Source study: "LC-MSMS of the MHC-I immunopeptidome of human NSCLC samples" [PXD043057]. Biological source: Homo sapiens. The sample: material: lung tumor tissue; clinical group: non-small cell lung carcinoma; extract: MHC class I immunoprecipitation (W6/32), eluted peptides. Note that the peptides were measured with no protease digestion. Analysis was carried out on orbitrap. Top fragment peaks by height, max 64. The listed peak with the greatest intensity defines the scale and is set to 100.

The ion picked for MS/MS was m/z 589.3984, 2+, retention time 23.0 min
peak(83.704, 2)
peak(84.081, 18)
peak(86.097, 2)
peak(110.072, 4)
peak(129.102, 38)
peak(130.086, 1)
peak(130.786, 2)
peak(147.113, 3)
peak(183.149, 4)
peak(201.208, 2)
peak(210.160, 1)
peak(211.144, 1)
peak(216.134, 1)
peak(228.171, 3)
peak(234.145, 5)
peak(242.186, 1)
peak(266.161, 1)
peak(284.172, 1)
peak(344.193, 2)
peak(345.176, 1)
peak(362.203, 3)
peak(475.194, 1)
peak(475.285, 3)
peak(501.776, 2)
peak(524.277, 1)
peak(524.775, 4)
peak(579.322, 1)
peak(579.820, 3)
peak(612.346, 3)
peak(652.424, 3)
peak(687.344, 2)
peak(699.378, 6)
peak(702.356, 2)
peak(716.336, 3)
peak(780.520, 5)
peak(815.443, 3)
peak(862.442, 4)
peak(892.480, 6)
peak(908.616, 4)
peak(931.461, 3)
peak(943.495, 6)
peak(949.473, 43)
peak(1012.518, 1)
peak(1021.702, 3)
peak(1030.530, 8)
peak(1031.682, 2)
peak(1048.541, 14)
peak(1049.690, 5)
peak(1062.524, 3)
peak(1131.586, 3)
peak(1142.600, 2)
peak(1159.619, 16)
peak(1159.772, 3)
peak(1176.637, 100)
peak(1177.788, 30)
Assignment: GVLKKVIRHK, probability 99%
Modifications: none
Precursor error: +0.3 ppm
Intensity explained: 29%
Backbone bonds with an ion: 6 of 9
Source protein: Tenascin (TNC, P24821)
Residues: 23-32
Fragment ions:
a2 129.102
precursor 1177.788
K-NH3 immonium 84.081
y6 780.520
H immonium 110.072
y7 908.616
y5 652.424
y1 147.113
y8 1021.702
L/I immonium 86.097
b9 1031.682
y2 284.172
y1-NH3 130.086
a3 242.186
y2-H2O 266.161
Probably mixed in: KVSYSHIQSK, 2+, precursor 588.82. Ions: b2 228.171, y2 234.145, y3 362.203, y4 475.285, y5 612.346, y6 699.378, b6 702.356, b7 815.443, y7 862.442, b8 943.495, y8 949.473, b9 1030.530, y9 1048.541